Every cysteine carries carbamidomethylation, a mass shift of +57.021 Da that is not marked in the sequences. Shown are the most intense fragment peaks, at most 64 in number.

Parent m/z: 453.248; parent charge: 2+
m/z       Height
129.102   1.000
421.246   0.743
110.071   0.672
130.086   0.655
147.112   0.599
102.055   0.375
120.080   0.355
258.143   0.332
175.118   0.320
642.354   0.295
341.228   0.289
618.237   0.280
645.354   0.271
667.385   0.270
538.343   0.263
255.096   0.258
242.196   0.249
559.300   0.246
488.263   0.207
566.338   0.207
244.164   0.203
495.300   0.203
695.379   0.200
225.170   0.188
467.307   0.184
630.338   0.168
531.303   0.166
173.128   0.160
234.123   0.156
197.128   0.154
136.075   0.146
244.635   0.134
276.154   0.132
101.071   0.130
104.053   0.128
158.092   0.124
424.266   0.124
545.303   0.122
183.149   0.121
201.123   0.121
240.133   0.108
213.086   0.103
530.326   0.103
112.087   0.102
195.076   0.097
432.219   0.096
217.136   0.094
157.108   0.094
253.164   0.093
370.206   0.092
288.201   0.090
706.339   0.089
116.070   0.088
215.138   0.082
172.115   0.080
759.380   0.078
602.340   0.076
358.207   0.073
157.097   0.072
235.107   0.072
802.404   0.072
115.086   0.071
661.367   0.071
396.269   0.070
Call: RIAM[+15.9949]AAEK, probability 0.99
Calculated mass: 904.4800 Da | Matched intensity: 50% | Backbone bonds with an ion: 5 of 7 | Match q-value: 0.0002 | Neutral mass: 904.481 Da | Residues the ladder does not order: R1-A3
Peaks accounted for: immonium E at 102.06, immonium M at 104.05, immonium R-NH3 at 112.09, y1-H2O at 129.10, y1-NH3 at 130.09, y1 at 147.11, a2 at 242.20, b4²⁺ at 244.64, b2-NH3 at 253.16, y2-H2O at 258.14, y2 at 276.15, b3 at 341.23, precursor-CH4SO²⁺ at 421.25, b4-CH4SO at 424.27, b4 at 488.26, b5-CH4SO at 495.30, a5 at 531.30, b5 at 559.30, b6-CH4SO at 566.34, a6 at 602.34, b6 at 630.34, b7-CH4SO at 695.38, b7 at 759.38

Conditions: Sample source (organism): Brugia malayi. Conditions of this sample: material: whole worms; time: adult male; treatment: PNGase F deglycosylation in 18O water; extract: total tryptic peptides (no enrichment). Digestion protease: trypsin. The spectra were recorded on Q Exactive.